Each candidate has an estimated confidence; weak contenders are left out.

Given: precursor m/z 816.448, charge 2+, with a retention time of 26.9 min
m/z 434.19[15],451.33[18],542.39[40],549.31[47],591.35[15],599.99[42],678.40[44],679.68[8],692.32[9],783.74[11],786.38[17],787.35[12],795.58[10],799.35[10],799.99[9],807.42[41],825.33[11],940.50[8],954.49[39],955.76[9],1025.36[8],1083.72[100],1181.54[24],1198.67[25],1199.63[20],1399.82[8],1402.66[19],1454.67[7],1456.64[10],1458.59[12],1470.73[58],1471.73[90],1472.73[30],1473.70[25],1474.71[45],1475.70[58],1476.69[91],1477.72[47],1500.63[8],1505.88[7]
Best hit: (+304.21)-EDFEEARK(+304.21)
Confidence: 0.99
Modified residues: a TMTpro tag on the N-terminus and a TMTpro tag on K8; Monoisotopic mass: 1630.8812 Da; Protein: Argininosuccinate synthase (Ass1, P16460); Location: 42-49; Organism: Mus musculus; Observed mass: 1630.881 Da; Residues the ladder does not order: F3-E4
Assigned peaks:
m/z 434.19[15] b1,451.33[18] y1,542.39[40] y6^2,549.31[47] b2,591.35[15] none,599.99[42] y7^2,678.40[44] y3,679.68[8] none,692.32[9] none,783.74[11] none,786.38[17] none,787.35[12] none,795.58[10] none,799.35[10] none,799.99[9] none,807.42[41] none,825.33[11] b4,940.50[8] none,954.49[39] b5,955.76[9] none,1025.36[8] b6,1083.72[100] y6,1181.54[24] b7,1198.67[25] y7,1199.63[20] y7 isotope,1399.82[8] none,1402.66[19] none,1454.67[7] none,1456.64[10] none,1458.59[12] none,1470.73[58] none,1471.73[90] none,1472.73[30] none,1473.70[25] none,1474.71[45] none,1475.70[58] none,1476.69[91] none,1477.72[47] none,1500.63[8] none,1505.88[7] none

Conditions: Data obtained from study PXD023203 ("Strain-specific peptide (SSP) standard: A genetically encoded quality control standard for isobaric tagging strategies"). Sample origin: Mus musculus. Sample details: material: liver; mixed channels: liver from 8 mouse strains (129S1/SvImJ, A/J, C57BL/6J, CAST/EiJ, NOD/ShiLtJ, NZO/HlLtJ, PWK/PhJ, WSB/EiJ). Digestion of the proteins employed trypsin. Instrument used: Orbitrap Eclipse. Fragmentation used: CID. Expect fragment mass errors of up to 0.5 m/z.